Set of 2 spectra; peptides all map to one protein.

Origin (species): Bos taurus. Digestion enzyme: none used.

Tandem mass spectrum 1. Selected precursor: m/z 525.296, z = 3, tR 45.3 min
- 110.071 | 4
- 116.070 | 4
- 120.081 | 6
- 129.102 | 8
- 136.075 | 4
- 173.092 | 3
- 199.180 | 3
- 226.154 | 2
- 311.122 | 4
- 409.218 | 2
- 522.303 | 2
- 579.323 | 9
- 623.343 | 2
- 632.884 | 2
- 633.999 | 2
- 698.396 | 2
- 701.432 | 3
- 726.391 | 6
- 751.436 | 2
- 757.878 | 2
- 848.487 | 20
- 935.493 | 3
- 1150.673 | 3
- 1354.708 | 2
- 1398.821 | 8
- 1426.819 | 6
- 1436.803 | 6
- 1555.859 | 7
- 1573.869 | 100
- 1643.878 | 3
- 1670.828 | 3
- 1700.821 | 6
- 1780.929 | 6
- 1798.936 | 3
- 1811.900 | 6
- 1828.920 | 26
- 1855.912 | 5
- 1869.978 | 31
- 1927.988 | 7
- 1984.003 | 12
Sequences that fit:
1. HGTILGFPKAKIYE: 99%
Fragment annotation: 110.071 [immonium H]; 120.081 [immonium F]; 136.075 [immonium Y]; 311.122 [y2+]; 409.218 [b4+]; 522.303 [b5+]; 579.323 [b6+]; 623.343 [y5+]; 698.396 [a7+]; 701.432 [int. PKAKIY]; 726.391 [b7+]; 751.436 [y6+]; 848.487 [y7+]; 1150.673 [b11+]; 1398.821 [a13+]; 1426.819 [b13+]; 1436.803 [y13+]; 1573.869 [p+]

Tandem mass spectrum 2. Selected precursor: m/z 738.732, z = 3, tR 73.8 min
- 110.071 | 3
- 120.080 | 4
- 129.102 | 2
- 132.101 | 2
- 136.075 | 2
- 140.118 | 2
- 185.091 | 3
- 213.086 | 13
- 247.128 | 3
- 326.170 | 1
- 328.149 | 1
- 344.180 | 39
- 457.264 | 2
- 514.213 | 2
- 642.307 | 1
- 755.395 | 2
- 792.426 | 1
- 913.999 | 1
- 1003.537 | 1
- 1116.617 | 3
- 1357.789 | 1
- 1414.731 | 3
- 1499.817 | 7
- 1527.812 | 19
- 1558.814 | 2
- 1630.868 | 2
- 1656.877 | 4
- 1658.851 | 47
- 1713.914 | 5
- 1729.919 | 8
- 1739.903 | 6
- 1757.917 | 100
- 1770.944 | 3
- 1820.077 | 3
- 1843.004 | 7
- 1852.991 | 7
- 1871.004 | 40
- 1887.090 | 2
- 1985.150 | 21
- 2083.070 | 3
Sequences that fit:
1. TPEADKIFLERNIMVIPDL: 99%
Fragment annotation: 120.080 [immonium F]; 132.101 [y1+]; 185.091 [int. PD-CO]; 213.086 [int. PD]; 247.128 [y2+]; 326.170 [y3-H2O+]; 328.149 [b3+]; 344.180 [y3+]; 457.264 [y4+]; 514.213 [b5+]; 642.307 [b6+]; 755.395 [b7+]; 1414.731 [b12+]; 1499.817 [a13+]; 1527.812 [b13+]; 1658.851 [b14+]; 1729.919 [a15+]; 1739.903 [b15-H2O+]; 1757.917 [b15+]; 1843.004 [a16+]; 1852.991 [b16-H2O+]; 1871.004 [b16+]; 2083.070 [b18+]

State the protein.
Glutamate dehydrogenase 1, mitochondrial (GLUD1, P00366).

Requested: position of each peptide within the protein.
HGTILGFPKAKIYE (355-368), TPEADKIFLERNIMVIPDL (410-428).

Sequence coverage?
Coverage 6% (33/558 residues).